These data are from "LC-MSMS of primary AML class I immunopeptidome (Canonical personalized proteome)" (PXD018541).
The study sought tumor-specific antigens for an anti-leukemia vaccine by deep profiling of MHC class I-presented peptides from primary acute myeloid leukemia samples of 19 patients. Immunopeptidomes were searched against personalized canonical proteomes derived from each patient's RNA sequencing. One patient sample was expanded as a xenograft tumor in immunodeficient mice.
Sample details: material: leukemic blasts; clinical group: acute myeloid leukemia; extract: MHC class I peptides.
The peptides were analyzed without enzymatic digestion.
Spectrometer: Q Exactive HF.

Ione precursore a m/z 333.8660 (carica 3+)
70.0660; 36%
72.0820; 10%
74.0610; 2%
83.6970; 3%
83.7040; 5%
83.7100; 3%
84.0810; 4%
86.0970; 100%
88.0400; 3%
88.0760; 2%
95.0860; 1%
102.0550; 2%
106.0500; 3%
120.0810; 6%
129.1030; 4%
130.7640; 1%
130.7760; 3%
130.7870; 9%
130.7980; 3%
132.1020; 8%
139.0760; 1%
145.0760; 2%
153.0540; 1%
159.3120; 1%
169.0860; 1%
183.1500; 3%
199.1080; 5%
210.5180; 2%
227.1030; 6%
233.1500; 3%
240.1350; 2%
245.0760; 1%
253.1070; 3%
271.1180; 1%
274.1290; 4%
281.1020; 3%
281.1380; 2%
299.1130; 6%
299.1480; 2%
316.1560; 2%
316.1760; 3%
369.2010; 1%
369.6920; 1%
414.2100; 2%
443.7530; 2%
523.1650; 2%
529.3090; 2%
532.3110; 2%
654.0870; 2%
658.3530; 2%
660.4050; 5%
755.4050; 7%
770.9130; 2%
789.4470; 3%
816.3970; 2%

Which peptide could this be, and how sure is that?
LPEKKGNTL, almost certain, 99%

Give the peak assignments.
86.0970: Imm-L/I, 70.0660: Imm-P, 132.1020: y1, 227.1030: int PE, 199.1080: int PE-CO, 660.4050: y6, 84.0810: Imm-K-NH3, 789.4470: y7, 183.1500: a2, 233.1500: y2, 74.0610: Imm-T, 102.0550: Imm-E, 443.7530: y8++, 532.3110: y5